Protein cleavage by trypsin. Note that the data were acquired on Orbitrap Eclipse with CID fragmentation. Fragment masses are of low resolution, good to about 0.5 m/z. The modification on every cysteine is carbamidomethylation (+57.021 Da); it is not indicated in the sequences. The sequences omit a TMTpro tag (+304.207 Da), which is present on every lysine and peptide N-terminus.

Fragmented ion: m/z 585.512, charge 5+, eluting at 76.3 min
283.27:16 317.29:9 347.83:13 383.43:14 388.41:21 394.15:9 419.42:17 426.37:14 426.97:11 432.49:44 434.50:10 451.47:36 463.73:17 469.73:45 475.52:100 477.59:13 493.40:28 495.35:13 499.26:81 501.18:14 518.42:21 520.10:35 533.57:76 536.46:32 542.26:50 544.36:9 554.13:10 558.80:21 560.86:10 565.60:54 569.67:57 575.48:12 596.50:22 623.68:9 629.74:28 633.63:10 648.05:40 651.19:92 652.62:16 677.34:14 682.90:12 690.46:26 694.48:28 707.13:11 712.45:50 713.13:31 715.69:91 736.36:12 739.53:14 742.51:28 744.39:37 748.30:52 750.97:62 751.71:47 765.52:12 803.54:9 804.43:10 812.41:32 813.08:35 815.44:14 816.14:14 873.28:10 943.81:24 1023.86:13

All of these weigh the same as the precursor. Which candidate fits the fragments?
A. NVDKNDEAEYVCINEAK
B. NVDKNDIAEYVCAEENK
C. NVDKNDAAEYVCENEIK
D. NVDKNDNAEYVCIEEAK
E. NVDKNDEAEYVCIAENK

E - NVDKNDEAEYVCIAENK. A count of matched b and y ions gives 20 for A, 14 for B, 10 for C, 10 for D and 24 for E.

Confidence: high
Peak annotations:
  347.83 y3^2+
  383.43 y4^2+
  419.42 b1
  451.47 y1
  518.42 b2
  520.10 y6^2+
  533.57 b4^2+
  565.60 y2
  569.67 y7^2+
  633.63 b3
  648.05 b6^2+
  651.19 y8^2+
  694.48 y3
  712.45 b7^2+
  715.69 y9^2+
  748.30 b8^2+
  750.97 y10^2+
  765.52 y4
  812.41 b9^2+
  815.44 y11^2+
  873.28 y12^2+
  943.81 b11^2+
  1023.86 b12^2+